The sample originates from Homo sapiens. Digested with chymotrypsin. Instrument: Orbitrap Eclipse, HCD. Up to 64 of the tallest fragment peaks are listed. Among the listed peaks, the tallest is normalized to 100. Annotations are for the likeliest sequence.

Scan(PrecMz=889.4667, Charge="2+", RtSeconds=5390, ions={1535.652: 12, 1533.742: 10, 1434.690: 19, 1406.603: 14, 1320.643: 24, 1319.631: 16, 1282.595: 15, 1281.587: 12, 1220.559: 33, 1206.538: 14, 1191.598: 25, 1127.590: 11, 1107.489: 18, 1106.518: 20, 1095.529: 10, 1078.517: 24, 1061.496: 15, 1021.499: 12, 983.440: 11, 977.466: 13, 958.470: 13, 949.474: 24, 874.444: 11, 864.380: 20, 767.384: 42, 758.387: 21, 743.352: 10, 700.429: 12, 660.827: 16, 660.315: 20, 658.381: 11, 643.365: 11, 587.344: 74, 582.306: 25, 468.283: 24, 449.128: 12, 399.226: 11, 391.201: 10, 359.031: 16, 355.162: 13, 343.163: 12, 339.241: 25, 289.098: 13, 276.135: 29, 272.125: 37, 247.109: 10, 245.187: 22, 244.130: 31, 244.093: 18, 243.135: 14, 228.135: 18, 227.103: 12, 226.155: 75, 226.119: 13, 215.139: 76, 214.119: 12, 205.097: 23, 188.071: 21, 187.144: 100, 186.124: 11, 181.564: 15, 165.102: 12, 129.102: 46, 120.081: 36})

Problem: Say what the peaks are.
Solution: 245.187: y2+, 587.344: y5+, 700.429: y6+, 215.139: b2+, 658.381: b6+, 874.444: b8+, 1021.499: b9+, 1078.517: b10+, 1191.598: b11+, 1320.643: b12+, 660.827: b12++, 1434.690: b13+, 1533.742: b14+, 767.384: b14++, 1061.496: b10-NH3+, 758.387: b14-H2O++, 187.144: a2+, 343.163: int ENV

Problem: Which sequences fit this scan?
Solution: {"TIIDKSSEM(ox)GIENVIL": "almost certain, 99%"}

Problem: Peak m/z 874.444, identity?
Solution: The peak at m/z 874.444 is assigned to b8+, which represents the first 8 residues (TIIDKSSE), charge 1+.

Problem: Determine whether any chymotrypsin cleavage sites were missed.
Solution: No site was missed.

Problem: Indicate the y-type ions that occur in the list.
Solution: y2, y5 and y6.